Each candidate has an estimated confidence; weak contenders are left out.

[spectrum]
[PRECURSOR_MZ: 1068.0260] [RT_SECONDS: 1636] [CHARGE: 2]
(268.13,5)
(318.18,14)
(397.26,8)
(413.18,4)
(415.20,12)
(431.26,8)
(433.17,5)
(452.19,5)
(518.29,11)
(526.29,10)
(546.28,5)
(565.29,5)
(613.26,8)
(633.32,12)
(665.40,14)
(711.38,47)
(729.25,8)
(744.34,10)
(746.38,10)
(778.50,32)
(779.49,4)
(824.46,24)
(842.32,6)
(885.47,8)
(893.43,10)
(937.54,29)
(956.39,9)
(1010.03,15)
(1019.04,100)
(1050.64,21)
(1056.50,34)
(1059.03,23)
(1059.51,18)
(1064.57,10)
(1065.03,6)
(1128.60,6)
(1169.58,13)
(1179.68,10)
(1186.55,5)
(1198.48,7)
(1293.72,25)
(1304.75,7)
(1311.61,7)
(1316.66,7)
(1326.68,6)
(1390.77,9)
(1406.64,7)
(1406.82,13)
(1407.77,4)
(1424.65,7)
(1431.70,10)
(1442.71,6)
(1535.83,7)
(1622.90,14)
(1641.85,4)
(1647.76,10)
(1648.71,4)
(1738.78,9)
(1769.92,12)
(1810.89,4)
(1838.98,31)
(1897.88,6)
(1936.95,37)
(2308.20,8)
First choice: T(ph)PSFSELNEILLGQEHLK (confidence 70%) / TPS(ph)FSELNEILLGQEHLK (confidence 30%)
Neutral mass: 2134.037 Da
Ions assigned under the best match: 268.13 = b3-H3PO4 | 397.26 = y3 | 415.20 = b4-H3PO4 | 526.29 = y4 | 711.38 = y6 | 729.25 = b6 | 824.46 = y7 | 842.32 = b7 | 885.47 = y15++ | 937.54 = y8 | 956.39 = b8 | 1019.04 = parent-H3PO4++ | 1050.64 = y9 | 1059.03 = parent-H2O++ | 1059.51 = parent-NH3++ | 1179.68 = y10 | 1293.72 = y11 | 1326.68 = b12-H3PO4 | 1406.64 = b12-H2O | 1406.82 = y12 | 1424.65 = b12 | 1535.83 = y13 | 1622.90 = y14 | 1738.78 = b15 | 1769.92 = y15 | 1838.98 = y16-H2O

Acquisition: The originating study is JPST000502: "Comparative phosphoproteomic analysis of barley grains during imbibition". Sample conditions: organism: Hordeum vulgare; strain: Golden Promise; material: embryo; extract: phosphopeptide enrichment (HAMMOC, titania). Digestion protease: trypsin. Source instrument: TripleTOF 5600.